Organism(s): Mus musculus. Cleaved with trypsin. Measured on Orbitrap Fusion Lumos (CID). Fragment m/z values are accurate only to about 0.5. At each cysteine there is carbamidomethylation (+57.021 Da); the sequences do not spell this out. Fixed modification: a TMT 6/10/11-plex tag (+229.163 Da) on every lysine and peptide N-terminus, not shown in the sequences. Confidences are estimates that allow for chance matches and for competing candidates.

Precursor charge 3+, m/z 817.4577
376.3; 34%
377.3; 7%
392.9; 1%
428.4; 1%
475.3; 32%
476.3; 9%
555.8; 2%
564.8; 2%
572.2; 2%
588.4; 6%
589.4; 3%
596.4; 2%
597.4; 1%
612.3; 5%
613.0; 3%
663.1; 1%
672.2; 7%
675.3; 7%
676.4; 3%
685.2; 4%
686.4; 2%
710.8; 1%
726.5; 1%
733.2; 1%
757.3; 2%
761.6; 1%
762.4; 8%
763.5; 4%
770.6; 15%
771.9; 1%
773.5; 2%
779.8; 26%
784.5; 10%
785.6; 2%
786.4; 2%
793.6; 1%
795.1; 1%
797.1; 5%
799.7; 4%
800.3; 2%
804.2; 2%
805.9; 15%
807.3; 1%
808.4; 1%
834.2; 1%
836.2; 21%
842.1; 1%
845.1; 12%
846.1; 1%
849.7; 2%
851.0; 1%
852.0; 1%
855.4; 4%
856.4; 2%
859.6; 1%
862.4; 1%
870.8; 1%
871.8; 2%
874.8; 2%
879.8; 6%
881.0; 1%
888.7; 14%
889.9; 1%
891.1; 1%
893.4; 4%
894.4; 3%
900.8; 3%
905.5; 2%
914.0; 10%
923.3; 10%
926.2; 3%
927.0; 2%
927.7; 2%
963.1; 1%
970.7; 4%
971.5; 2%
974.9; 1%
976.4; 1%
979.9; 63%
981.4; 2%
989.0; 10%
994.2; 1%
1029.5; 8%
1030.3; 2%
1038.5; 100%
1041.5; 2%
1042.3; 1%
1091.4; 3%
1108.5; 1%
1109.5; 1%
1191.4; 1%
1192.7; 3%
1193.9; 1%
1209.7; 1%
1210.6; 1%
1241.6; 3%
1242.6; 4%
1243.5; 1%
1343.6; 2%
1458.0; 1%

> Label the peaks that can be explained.
- 376.3: y1
- 377.3: y1 isotope
- 475.3: y2
- 476.3: y2 isotope
- 564.8: b9++
- 572.2: b3
- 588.4: y3
- 589.4: y3 isotope
- 612.3: b10-H2O++
- 675.3: y4
- 676.4: y4 isotope
- 762.4: y5
- 763.5: y5 isotope
- 770.6: b13-H2O++
- 779.8: b13++
- 784.5: b5
- 785.6: b5 isotope
- 836.2: b14-H2O++
- 845.1: b14++
- 855.4: b6
- 856.4: b6 isotope
- 888.7: b15++
- 893.4: y6
- 923.3: b16-H2O++ or b16-NH3++
- 979.9: b17-H2O++
- 989.0: b17++
- 1029.5: b18-H2O++ or b18-NH3++
- 1038.5: b18++
- 1241.6: b10

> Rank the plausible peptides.
NDLLVAADSITNTMSSLVK
Certainty: confident, 99%

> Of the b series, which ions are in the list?
b3, b5, b6, b9, b10, b13, b14, b15, b17 and b18.